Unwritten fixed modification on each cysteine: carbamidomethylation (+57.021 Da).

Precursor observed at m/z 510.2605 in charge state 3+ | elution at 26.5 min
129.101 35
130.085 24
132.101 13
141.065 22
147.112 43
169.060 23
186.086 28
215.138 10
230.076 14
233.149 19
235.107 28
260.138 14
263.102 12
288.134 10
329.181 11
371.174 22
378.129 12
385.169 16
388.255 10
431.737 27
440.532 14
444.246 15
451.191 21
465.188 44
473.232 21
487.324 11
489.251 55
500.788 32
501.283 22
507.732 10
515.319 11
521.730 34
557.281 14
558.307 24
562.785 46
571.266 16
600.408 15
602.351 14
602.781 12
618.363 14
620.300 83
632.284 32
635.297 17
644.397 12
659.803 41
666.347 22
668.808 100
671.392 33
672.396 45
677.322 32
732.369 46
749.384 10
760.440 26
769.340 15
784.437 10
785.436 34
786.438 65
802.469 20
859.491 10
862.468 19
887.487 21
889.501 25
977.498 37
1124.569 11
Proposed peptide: (carb)-DRPYGHCLVAGLK
Estimated confidence: low
Neutral mass: 1527.760 Da
Annotated peaks:
129.101 35 y1-18
130.085 24 y1-17
132.101 13 n/a
141.065 22 n/a
147.112 43 y1
169.060 23 n/a
186.086 28 n/a
215.138 10 n/a
230.076 14 n/a
233.149 19 n/a
235.107 28 n/a
260.138 14 n/a
263.102 12 n/a
288.134 10 b4^2
329.181 11 n/a
371.174 22 n/a
378.129 12 n/a
385.169 16 b6^2
388.255 10 y4
431.737 27 n/a
440.532 14 n/a
444.246 15 n/a
451.191 21 n/a
465.188 44 b7^2
473.232 21 n/a
487.324 11 y5
489.251 55 n/a
500.788 32 n/a
501.283 22 n/a
507.732 10 n/a
515.319 11 n/a
521.730 34 b8^2
557.281 14 n/a
558.307 24 n/a
562.785 46 n/a
571.266 16 b9^2
600.408 15 y6
602.351 14 n/a
602.781 12 n/a
618.363 14 n/a
620.300 83 n/a
632.284 32 b5
635.297 17 b11^2
644.397 12 n/a
659.803 41 n/a
666.347 22 n/a
668.808 100 n/a
671.392 33 n/a
672.396 45 n/a
677.322 32 n/a
732.369 46 n/a
749.384 10 n/a
760.440 26 y7
769.340 15 b6
784.437 10 n/a
785.436 34 n/a
786.438 65 n/a
802.469 20 n/a
859.491 10 n/a
862.468 19 n/a
887.487 21 n/a
889.501 25 n/a
977.498 37 n/a
1124.569 11 n/a

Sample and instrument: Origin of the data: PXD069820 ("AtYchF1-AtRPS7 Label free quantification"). The sample was prepared from Arabidopsis thaliana. Sample conditions: material: whole seedlings; time: 11 days old. Digested with trypsin. Fragment spectra were generated by HCD and measured on Orbitrap Fusion Lumos.